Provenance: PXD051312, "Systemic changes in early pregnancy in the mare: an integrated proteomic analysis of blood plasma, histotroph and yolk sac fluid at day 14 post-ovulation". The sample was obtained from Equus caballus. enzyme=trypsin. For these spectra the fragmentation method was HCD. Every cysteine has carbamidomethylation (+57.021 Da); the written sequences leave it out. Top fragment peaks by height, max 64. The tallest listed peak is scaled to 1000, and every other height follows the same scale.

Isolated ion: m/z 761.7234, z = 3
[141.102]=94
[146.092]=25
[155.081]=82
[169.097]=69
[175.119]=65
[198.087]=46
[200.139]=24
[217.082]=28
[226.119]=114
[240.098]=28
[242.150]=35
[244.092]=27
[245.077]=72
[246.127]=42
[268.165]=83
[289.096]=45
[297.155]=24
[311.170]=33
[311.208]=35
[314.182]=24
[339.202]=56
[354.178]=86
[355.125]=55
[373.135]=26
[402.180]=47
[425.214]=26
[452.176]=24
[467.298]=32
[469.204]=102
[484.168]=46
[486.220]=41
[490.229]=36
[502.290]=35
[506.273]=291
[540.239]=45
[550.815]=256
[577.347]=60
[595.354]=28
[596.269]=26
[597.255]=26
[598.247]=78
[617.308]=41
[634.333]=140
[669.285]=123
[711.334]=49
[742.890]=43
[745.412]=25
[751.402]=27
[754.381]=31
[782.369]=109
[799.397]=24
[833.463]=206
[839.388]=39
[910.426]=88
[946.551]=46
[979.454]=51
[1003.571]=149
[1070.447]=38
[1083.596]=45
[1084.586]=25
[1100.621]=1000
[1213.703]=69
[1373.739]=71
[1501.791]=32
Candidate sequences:
- APQQDEIQCLPGLAKQPSFR (high)
Molecular formula: C99H159N29O31S
Mass error: +0.3 ppm
Cleavages seen: 15 of 19
Protein: Carboxypeptidase (CTSA, F6QJ78)
Neutral mass: 2282.148 Da
Peptide ends: one end was not made by the enzyme
Residues whose order the peaks leave open: A1-P2, A14-K15, P17-F19
Peak annotations: y(1) (175.119), y(4) (506.273), y(5) (634.333), y(7) (833.463), y(8) (946.551), y(9) (1003.571), y(9) 2+ (502.290), y(10) (1100.621), y(10) 2+ (550.815), y(11) (1213.703), y(12) (1373.739), y(13) (1501.791), y(13) 2+ (751.402), b(2) (169.097), b(3) (297.155), b(4) (425.214), b(5) (540.239), b(6) (669.285), b(7) (782.369), b(8) (910.426), b(9) (1070.447), y(5)-NH3 (617.308), y(10)-NH3 (1083.596), y(13)-NH3 2+ (742.890), a(2) (141.102), int PG (155.081), int AK (200.139), int DE-CO (217.082), int PQ (226.119), int IQ (242.150), int QD (244.092), int DE (245.077), int LPG (268.165), int QC (289.096), int PGLA (339.202), int PQQ (354.178), int QDE-H2O (355.125), int QDE (373.135), int IQC (402.180), int PGLAK (467.298), int PQQD (469.204), int QDEI (486.220), int PGLAKQ (595.354), int PQQDE (598.247), int PQQDEI (711.334)